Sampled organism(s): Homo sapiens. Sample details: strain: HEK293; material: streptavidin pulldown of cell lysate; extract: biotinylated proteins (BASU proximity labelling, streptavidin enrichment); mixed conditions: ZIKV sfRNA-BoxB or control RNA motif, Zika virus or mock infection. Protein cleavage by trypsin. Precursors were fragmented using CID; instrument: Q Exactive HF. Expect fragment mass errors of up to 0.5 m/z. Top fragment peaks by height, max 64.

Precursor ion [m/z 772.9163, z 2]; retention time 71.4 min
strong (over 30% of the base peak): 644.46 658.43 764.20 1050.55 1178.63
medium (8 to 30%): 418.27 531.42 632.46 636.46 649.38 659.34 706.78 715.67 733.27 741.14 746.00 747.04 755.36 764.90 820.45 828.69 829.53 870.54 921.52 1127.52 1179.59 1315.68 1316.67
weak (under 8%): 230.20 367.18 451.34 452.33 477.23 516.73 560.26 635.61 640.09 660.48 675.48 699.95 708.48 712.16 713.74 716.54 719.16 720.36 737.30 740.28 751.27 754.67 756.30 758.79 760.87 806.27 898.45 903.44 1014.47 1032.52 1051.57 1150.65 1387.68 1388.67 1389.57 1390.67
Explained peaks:
230.20	y2
367.18	y3
418.27	b1
477.23	y4-H2O
531.42	b2
632.46	b3
658.43	b9++
706.78	b10++
733.27	b4
764.20	precursor-H2O++
764.90	precursor-NH3++
820.45	b5
903.44	b6-H2O
921.52	b6
1014.47	y9
1032.52	b7-H2O
1050.55	b7
1051.57	b7 M+1
1127.52	y10
1150.65	a8
1178.63	b8
1179.59	b8 M+1
1315.68	b9
1316.67	b9 M+1
Top hit: (+304.21)-LLTTSTEQHPN [99%]
Modifications: a TMTpro tag on the N-terminus
Calculated mass: 1543.8167 Da
Error: +0.9 ppm
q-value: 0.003
Protein match: Glutathione S-transferase C-terminal domain-containing protein (GSTCD, Q8NEC7)
Residues: 345-355
Species: Homo sapiens
Precursor neutral mass: 1543.818 Da
Termini: one end was not made by the enzyme